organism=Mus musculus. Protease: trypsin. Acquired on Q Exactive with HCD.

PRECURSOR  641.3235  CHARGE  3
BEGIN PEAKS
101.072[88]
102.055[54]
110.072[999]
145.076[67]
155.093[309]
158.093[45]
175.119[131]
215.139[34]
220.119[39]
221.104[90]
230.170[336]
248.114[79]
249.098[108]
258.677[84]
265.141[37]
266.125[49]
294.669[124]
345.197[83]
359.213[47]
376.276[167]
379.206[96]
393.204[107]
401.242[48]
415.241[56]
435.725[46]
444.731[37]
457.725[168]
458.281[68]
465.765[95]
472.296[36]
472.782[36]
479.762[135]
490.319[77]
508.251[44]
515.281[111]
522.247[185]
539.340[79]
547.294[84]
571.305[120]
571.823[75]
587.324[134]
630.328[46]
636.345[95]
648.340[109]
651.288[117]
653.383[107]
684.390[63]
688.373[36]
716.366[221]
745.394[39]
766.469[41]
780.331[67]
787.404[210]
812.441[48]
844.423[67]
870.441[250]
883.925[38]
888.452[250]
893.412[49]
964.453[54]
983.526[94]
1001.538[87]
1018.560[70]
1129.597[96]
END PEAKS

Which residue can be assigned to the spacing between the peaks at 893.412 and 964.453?
Between the peaks lies a gap of 71.041, matching alanine (A), for which the residue mass is 71.037.

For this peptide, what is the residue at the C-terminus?
R = arginine.

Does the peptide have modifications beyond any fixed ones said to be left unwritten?
Yes, as follows: a TMT 6/10/11-plex tag on the N-terminus and carbamidomethylation on C11.

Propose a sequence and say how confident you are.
{"[TMT6plex]-SRDIQEALESC[Carbamidomethyl]QTR": "very high"}

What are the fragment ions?
175.119 y1 | 651.288 y5 | 780.331 y6 | 893.412 y7 | 964.453 y8 | 294.669 b3^2 | 415.241 b5^2 | 479.762 b6^2 | 515.281 b7^2 | 571.823 b8^2 | 636.345 b9^2 | 158.093 y1-NH3 | 571.305 b3-NH3 | 684.390 b4-NH3 | 812.441 b5-NH3 | 101.072 imm. Q | 102.055 imm. E | 230.170 whole tag

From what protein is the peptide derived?
Transmembrane and coiled-coil domain protein 3 (Tmcc3, Q8R310), residues 373 to 386.

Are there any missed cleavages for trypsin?
1 missed, following R2.